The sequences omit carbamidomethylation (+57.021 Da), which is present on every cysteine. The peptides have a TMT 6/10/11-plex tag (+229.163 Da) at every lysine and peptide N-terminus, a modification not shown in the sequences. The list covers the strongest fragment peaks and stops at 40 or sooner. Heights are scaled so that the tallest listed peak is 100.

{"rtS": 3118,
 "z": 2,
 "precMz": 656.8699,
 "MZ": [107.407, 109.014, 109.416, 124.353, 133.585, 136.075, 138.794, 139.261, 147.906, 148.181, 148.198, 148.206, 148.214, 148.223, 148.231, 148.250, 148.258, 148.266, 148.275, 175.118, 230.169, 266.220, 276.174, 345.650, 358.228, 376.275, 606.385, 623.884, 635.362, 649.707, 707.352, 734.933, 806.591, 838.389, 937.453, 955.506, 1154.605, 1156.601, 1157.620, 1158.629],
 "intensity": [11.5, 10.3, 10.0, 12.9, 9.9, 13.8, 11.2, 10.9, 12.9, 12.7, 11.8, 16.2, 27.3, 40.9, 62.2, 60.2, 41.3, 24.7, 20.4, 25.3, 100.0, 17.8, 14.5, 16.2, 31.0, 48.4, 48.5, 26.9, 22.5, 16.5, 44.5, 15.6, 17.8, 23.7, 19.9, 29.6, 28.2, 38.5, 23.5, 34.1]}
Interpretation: QYADMVK (75%)
Measured neutral mass: 1311.725 Da
Fragment annotation:
- whole tag, 230.169
- y3+, 606.385
- y1+, 376.275
- b4+, 707.352
- b1+, 358.228
- y6+, 955.506
- b5+, 838.389
- b6+, 937.453
- imm Y, 136.075

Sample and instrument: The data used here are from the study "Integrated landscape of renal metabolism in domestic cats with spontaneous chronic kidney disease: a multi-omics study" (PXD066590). The sample under study is from Felis catus. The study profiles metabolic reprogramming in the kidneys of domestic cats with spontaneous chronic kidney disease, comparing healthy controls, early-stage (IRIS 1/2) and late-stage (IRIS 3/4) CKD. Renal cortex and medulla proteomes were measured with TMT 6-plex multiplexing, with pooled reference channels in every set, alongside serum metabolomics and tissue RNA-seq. The sample: material: kidney cortex. Proteins were proteolysed with trypsin. Acquired on Orbitrap Fusion Lumos.